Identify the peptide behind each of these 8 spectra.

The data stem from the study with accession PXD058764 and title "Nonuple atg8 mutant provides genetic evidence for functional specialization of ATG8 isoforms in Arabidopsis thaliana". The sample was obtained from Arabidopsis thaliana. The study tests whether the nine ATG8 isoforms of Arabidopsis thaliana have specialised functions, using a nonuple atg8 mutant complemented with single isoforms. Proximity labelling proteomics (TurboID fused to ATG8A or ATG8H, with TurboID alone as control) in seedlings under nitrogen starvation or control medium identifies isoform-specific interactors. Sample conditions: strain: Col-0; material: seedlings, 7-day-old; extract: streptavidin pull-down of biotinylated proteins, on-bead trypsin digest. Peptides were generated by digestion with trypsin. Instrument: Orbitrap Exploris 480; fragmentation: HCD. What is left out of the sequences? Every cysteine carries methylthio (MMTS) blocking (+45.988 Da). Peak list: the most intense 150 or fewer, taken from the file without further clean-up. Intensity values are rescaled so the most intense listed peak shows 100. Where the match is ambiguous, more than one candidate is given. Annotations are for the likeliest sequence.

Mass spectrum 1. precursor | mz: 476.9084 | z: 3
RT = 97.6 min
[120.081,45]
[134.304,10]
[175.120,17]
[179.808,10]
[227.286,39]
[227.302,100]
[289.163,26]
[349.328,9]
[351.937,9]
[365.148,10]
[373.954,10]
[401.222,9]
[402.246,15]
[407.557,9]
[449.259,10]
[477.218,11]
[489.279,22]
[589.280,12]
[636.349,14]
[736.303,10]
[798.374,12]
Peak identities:
175.120 → y1+
289.163 → y3+
402.246 → y4+
489.279 → y5+
636.349 → y6+
365.148 → b3+
120.081 → imm. F
Proposed peptides:
- NSYLSEVFSIGGR - confident, 99%
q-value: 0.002 | Precursor neutral mass: 1427.703 Da | Stretches of unproven order: N1-Y3, L4-V7

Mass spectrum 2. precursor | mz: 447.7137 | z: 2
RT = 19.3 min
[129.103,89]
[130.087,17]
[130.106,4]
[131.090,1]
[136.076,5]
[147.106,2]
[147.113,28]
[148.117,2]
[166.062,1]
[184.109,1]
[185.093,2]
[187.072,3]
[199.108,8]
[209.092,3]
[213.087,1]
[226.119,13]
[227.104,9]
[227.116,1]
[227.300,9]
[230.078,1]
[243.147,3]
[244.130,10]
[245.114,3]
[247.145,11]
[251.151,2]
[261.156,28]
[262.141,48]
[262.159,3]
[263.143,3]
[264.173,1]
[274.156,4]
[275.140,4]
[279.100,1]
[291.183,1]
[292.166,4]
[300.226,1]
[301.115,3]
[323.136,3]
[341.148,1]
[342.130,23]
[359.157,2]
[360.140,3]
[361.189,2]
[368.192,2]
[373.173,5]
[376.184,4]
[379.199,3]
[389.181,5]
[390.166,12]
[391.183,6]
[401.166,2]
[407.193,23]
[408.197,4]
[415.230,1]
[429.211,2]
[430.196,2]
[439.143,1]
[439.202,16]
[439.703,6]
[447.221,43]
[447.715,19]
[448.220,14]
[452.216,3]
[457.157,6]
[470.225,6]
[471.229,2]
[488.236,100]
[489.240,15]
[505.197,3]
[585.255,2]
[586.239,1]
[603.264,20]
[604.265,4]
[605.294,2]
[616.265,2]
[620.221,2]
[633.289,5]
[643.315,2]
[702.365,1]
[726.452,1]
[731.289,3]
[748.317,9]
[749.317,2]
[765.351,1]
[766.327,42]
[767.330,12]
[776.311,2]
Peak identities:
147.113 → y1+
262.141 → y2+
391.183 → y3+
488.236 → y4+
603.264 → y5+
766.327 → y6+
292.166 → b2+
407.193 → b3+
633.289 → b5+
748.317 → b6+
129.103 → y1-H2O+
130.087 → y1-NH3+
244.130 → y2-H2O+
245.114 → y2-NH3+
373.173 → y3-H2O+
470.225 → y4-H2O+
585.255 → y5-H2O+
586.239 → y5-NH3+
274.156 → b2-H2O+
275.140 → b2-NH3+
389.181 → b3-H2O+
390.166 → b3-NH3+
616.265 → b5-NH3+
731.289 → b6-NH3+
264.173 → a2+
379.199 → a3+
605.294 → a5+
439.202 → p-NH3++
447.715 → p++
185.093 → int DP-CO
199.108 → int PE-CO
209.092 → int PE-H2O
213.087 → int DP
227.104 → int PE
279.100 → int YD
342.130 → int DPE
457.157 → int DPED
505.197 → int YDPE
136.076 → imm. Y
130.106 → y1-H2O+ isotope
131.090 → y1-NH3+ isotope
148.117 → y1+ isotope
263.143 → y2+ isotope
408.197 → b3+ isotope
439.703 → p-NH3++ isotope
448.220 → p++ isotope
471.229 → y4-H2O+ isotope
489.240 → y4+ isotope
604.265 → y5+ isotope
749.317 → b6+ isotope
767.330 → y6+ isotope
Proposed peptides:
- KYDPEDK - confident, 99%
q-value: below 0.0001 | Precursor neutral mass: 893.413 Da | Stretches of unproven order: none

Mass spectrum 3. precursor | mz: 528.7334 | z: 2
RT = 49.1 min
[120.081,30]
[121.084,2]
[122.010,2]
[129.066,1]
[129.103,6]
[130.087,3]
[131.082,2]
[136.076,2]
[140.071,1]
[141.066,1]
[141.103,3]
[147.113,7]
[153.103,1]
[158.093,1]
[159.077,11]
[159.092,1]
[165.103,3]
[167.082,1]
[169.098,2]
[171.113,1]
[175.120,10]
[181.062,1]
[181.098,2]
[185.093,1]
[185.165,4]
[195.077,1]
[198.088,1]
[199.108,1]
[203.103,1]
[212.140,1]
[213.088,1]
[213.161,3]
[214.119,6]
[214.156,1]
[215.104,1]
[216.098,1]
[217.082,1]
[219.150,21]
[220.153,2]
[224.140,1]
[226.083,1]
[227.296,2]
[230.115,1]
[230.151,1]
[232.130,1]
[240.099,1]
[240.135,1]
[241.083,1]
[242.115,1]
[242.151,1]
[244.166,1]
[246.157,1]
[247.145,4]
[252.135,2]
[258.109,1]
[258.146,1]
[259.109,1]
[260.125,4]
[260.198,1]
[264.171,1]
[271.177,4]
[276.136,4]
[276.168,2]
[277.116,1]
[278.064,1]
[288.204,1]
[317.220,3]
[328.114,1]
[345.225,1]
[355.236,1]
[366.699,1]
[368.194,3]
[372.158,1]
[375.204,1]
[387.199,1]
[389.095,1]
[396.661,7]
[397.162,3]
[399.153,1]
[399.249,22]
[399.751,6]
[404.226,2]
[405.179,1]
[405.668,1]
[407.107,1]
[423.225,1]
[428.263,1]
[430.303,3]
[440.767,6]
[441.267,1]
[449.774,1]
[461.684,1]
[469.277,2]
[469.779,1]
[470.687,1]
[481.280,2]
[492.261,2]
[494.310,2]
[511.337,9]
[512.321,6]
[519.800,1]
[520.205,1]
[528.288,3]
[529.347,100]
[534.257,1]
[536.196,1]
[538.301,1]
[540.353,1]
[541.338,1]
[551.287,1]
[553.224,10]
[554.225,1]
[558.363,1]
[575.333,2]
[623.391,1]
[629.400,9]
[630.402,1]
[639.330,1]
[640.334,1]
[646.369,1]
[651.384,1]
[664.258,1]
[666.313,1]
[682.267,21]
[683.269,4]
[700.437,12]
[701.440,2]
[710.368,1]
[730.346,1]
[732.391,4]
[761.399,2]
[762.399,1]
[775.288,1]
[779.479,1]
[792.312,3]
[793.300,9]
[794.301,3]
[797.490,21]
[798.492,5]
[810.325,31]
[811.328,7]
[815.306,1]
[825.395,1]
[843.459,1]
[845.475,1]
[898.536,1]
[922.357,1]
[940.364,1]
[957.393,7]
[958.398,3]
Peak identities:
175.120 → y1+
276.168 → y2+
404.226 → y3+
553.224 → y4+
277.116 → y4++
682.267 → y5+
810.325 → y6+
405.668 → y6++
957.393 → y7+
247.145 → b2+
375.204 → b3+
158.093 → y1-NH3+
387.199 → y3-NH3+
536.196 → y4-NH3+
664.258 → y5-H2O+
792.312 → y6-H2O+
793.300 → y6-NH3+
396.661 → y6-H2O++
940.364 → y7-NH3+
470.687 → y7-NH3++
219.150 → a2+
230.115 → int QT
240.099 → int QE-H2O
258.109 → int QE
276.136 → int FQ
278.064 → int CQ
389.095 → int QEC-H2O
405.179 → int FQE
407.107 → int QEC
120.081 → imm. F
121.084 → imm. F isotope
220.153 → a2+ isotope
397.162 → y6-H2O++ isotope
554.225 → y4+ isotope
683.269 → y5+ isotope
794.301 → y6-NH3+ isotope
811.328 → y6+ isotope
958.398 → y7+ isotope
Proposed peptides:
- VFQECQTR - confident, 99%
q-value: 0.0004 | Precursor neutral mass: 1055.452 Da | Stretches of unproven order: none

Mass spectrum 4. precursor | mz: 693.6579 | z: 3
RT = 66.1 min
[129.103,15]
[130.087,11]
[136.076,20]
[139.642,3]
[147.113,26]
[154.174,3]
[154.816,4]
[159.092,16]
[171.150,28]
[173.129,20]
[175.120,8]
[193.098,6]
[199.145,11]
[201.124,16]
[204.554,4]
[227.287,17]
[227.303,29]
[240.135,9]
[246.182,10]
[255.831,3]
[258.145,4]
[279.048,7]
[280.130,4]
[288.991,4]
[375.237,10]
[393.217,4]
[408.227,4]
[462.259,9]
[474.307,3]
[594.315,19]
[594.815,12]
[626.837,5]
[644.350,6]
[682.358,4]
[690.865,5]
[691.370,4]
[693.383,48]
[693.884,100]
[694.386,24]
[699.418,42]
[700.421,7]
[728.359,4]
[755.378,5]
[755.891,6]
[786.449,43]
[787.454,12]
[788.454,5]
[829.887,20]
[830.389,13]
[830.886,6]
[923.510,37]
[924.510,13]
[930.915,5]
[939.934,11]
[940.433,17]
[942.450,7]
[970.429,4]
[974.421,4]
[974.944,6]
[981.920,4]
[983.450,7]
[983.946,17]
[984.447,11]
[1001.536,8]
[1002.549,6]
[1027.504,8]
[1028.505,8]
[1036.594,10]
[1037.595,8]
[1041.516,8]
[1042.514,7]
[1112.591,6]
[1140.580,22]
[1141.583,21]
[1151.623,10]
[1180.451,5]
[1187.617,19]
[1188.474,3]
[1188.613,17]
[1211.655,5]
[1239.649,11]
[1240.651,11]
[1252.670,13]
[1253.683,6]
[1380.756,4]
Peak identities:
175.120 → y1+
375.237 → y3+
474.307 → y4+
699.418 → y6+
786.449 → y7+
923.510 → y8+
462.259 → y8++
1036.594 → y9+
1151.623 → y10+
1252.670 → y11+
626.837 → y11++
690.865 → y12++
829.887 → y14++
939.934 → y16++
983.450 → y17++
201.124 → b2+
258.145 → b3+
682.358 → y12-NH3++
240.135 → b3-H2O+
173.129 → a2+
279.048 → int CE
136.076 → imm. Y
691.370 → y12++ isotope
700.421 → y6+ isotope
787.454 → y7+ isotope
788.454 → y7+ 2nd isotope
830.389 → y14++ isotope
830.886 → y14++ 2nd isotope
924.510 → y8+ isotope
940.433 → y16++ isotope
1037.595 → y9+ isotope
1253.683 → y11+ isotope
Proposed peptides:
- ISGYCEQTDIHSPQVTVR - confident, 99%
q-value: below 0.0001 | Precursor neutral mass: 2077.952 Da | Stretches of unproven order: C5-E6, P13-Q14, T16-V17

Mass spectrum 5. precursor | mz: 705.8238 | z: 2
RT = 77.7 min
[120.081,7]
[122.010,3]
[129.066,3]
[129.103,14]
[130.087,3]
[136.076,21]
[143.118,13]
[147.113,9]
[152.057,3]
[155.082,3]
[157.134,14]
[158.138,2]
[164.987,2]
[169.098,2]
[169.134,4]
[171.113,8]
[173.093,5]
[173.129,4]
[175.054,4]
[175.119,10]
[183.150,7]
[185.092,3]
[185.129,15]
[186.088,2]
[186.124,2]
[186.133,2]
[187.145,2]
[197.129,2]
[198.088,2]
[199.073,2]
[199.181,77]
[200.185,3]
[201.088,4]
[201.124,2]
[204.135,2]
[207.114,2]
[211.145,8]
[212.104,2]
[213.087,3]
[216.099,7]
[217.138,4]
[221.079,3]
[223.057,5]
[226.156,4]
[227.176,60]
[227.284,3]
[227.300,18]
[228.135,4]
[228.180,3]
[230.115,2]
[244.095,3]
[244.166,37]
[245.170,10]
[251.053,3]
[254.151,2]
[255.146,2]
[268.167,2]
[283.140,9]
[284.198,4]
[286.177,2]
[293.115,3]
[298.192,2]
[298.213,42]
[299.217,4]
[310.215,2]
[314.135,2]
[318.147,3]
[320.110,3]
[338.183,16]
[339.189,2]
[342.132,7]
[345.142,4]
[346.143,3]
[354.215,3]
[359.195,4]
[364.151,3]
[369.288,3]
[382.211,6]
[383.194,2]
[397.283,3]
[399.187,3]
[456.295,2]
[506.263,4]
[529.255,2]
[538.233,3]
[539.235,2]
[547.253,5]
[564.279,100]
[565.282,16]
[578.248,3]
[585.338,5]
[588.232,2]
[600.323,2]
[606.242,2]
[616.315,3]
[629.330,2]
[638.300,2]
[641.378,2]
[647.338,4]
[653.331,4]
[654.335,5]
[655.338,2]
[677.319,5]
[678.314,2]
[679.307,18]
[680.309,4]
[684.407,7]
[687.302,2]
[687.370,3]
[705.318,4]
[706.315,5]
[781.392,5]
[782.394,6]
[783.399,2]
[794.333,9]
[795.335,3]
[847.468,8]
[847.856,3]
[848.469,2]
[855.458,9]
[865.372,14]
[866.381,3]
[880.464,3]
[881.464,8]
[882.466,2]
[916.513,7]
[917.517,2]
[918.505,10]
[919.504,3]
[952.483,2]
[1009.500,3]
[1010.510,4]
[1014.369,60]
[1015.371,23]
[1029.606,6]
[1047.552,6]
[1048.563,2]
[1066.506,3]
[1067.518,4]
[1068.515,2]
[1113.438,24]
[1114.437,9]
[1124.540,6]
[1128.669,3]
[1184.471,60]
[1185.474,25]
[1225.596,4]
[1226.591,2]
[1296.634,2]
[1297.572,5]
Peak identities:
175.119 → y1+
338.183 → y2+
564.279 → y4+
679.307 → y5+
794.333 → y6+
865.372 → y7+
1014.369 → y8+
1113.438 → y9+
1184.471 → y10+
227.176 → b2+
298.213 → b3+
397.283 → b4+
547.253 → y4-NH3+
199.181 → a2+
369.288 → a4+
143.118 → int AV-CO
157.134 → int IA-CO
171.113 → int AV
185.092 → int DP-CO
185.129 → int IA
213.087 → int DP
284.198 → int IAV
293.115 → int EY
320.110 → int AVC
342.132 → int DPE
136.076 → imm. Y
158.138 → int IA-CO isotope
186.133 → int IA isotope
200.185 → a2+ isotope
299.217 → b3+ isotope
339.189 → y2+ isotope
565.282 → y4+ isotope
680.309 → y5+ isotope
795.335 → y6+ isotope
866.381 → y7+ isotope
1015.371 → y8+ isotope
1114.437 → y9+ isotope
1185.474 → y10+ isotope
Proposed peptides:
- IIAVCADDPEYR - confident, 99%
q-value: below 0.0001 | Precursor neutral mass: 1409.633 Da | Stretches of unproven order: P9-E10

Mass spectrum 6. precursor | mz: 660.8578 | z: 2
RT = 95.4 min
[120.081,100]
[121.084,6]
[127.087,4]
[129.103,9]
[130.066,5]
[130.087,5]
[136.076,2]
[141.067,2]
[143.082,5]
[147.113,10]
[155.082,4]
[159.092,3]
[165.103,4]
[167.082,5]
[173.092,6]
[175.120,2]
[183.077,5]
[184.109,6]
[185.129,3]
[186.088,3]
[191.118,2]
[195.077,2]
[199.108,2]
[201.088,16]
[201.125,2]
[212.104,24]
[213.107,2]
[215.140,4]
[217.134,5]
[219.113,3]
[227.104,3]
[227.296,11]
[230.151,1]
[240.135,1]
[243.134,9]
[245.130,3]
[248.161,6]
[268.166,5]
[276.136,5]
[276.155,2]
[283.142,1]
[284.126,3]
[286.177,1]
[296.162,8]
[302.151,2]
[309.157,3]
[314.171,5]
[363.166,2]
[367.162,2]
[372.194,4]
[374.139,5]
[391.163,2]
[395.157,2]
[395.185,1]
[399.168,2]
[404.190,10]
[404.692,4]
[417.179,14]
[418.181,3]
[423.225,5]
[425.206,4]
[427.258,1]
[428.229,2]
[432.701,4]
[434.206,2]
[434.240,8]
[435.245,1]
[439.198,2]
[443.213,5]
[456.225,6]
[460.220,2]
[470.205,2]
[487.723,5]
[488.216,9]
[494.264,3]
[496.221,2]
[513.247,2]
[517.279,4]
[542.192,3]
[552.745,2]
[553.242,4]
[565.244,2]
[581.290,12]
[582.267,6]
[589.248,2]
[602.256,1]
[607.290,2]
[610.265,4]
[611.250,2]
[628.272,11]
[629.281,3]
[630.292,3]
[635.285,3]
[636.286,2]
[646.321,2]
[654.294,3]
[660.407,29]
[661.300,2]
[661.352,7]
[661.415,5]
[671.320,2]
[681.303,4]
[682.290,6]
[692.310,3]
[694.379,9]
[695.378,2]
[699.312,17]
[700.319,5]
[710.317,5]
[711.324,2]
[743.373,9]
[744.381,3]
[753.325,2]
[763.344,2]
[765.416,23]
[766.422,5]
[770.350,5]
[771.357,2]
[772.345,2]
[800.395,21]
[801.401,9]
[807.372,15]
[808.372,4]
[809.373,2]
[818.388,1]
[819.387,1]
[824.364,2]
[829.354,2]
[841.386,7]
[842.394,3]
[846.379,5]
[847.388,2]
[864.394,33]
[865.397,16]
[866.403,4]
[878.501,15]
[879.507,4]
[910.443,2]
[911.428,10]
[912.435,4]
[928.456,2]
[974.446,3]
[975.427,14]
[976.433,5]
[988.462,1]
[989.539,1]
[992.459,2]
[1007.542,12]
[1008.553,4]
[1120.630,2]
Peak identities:
147.113 → y1+
276.155 → y2+
423.225 → y3+
494.264 → y4+
581.290 → y5+
694.379 → y6+
765.416 → y7+
878.501 → y8+
1007.542 → y9+
1120.630 → y10+
201.088 → b2+
314.171 → b3+
443.213 → b4+
129.103 → y1-H2O+
130.087 → y1-NH3+
989.539 → y9-H2O+
183.077 → b2-H2O+
296.162 → b3-H2O+
425.206 → b4-H2O+
173.092 → a2+
286.177 → a3+
427.258 → int AIEI
120.081 → imm. F
121.084 → imm. F isotope
695.378 → y6+ isotope
766.422 → y7+ isotope
879.507 → y8+ isotope
1008.553 → y9+ isotope
Proposed peptides:
- EAIEIAISAFEK - confident, 99%
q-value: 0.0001 | Precursor neutral mass: 1319.701 Da | Stretches of unproven order: E1-A2

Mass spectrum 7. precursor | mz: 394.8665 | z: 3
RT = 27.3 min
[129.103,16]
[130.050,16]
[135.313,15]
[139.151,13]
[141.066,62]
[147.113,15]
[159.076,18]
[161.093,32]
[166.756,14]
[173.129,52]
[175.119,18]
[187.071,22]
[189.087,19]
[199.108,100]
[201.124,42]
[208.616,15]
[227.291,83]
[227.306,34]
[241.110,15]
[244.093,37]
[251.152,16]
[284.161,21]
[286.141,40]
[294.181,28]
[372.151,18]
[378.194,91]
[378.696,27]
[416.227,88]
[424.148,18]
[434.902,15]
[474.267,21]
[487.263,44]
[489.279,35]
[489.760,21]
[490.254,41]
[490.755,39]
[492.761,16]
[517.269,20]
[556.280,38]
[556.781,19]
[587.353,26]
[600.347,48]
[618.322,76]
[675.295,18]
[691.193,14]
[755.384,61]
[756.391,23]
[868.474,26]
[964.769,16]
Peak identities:
175.119 → y1+
489.279 → y4+
618.322 → y5+
755.384 → y6+
378.194 → y6++
556.280 → y9++
187.071 → b2+
489.760 → y8-H2O++
490.254 → y8-NH3++
159.076 → a2+
378.696 → y6++ isotope
490.755 → y8-NH3++ isotope
556.781 → y9++ isotope
756.391 → y6+ isotope
Proposed peptides:
- ADQLHESVQR - confident, 99%
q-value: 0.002 | Precursor neutral mass: 1181.578 Da | Stretches of unproven order: Q3-L4, S7-Q9

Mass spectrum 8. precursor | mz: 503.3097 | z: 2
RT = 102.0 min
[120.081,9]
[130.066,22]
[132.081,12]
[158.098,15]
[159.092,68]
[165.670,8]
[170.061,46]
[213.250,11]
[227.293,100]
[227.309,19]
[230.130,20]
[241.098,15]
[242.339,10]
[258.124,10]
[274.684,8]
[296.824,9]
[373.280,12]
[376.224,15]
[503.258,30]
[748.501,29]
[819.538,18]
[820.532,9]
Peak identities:
373.280 → y3+
748.501 → y6+
819.538 → y7+
258.124 → b2+
230.130 → a2+
376.224 → int LVY
159.092 → imm. W
Proposed peptides:
- WALVYLLK - fairly confident, 90%
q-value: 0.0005 | Precursor neutral mass: 1004.605 Da | Stretches of unproven order: L3-Y5, L6-K8